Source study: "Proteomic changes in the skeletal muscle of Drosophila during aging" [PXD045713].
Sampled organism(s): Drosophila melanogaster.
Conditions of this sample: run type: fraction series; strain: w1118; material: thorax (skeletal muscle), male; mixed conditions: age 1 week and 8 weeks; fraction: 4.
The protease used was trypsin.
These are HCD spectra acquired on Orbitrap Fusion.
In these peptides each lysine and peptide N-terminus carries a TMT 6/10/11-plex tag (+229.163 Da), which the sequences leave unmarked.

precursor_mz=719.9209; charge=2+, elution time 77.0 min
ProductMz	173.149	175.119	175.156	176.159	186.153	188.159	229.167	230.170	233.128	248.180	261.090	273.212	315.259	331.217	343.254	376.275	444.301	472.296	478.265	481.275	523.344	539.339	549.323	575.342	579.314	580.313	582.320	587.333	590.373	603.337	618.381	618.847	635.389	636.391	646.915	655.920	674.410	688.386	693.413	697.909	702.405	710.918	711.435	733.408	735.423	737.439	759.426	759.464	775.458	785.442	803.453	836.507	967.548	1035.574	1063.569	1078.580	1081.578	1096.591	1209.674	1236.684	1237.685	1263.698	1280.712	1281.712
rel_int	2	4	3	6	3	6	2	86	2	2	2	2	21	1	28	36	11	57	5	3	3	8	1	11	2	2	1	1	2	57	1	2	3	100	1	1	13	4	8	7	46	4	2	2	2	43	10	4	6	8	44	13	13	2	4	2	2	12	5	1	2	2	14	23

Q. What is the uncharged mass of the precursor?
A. 1437.827 Da, obtained as 2 × (m/z − 1.00728).

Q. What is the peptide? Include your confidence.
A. LEMVTPYK
Est. probability: 0.99
Next best: -

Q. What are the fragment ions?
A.
ion	m/z
y1	376.275
y2	539.339
y3	636.391
y4	737.439
y5	836.507
y6	967.548
y7	1096.591
b1	343.254
b2	472.296
b3	603.337
b4	702.405
b5	803.453
b7	1063.569
y3-H2O	618.381
y7-H2O	1078.580
b5-H2O	785.442
a1	315.259
a2	444.301
a3	575.342
a4	674.410
a5	775.458
a7	1035.574
precursor-H2O^2	710.918
int. EM	261.090
intact tag	230.170